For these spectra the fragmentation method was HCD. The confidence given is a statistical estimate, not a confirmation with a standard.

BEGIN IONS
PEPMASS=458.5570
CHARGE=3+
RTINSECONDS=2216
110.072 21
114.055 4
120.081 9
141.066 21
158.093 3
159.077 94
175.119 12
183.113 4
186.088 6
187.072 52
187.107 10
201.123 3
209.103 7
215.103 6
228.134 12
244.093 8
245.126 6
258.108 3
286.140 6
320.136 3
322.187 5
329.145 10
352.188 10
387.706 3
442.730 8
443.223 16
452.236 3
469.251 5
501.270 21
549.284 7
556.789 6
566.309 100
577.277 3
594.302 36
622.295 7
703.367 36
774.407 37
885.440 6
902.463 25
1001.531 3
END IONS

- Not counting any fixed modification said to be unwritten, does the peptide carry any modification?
  Nope.

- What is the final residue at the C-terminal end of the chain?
  Arginine [R].

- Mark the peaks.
  175.119 = y1; 322.187 = y2; 469.251 = y3; 566.309 = y4; 703.367 = y5; 352.188 = y5^2; 774.407 = y6; 387.706 = y6^2; 902.463 = y7; 1001.531 = y8; 501.270 = y8^2; 594.302 = y10^2; 187.072 = b2; 244.093 = b3; 158.093 = y1-NH3; 549.284 = y4-NH3; 885.440 = y7-NH3; 443.223 = y7-NH3^2; 556.789 = y9-H2O^2; 159.077 = a2; 209.103 = AH internal; 228.134 = VQ internal; 258.108 = AGE internal; 286.140 = GEV internal; 110.072 = imm(H); 120.081 = imm(F)

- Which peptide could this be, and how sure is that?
  DAGEVQAHPFFR (99%)

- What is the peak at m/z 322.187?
  m/z 322.187 is identified as y2, representing the last 2 residues (FR), charge 1+.

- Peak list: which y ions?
  y1, y2, y3, y4, y5, y6, y7, y8 and y10.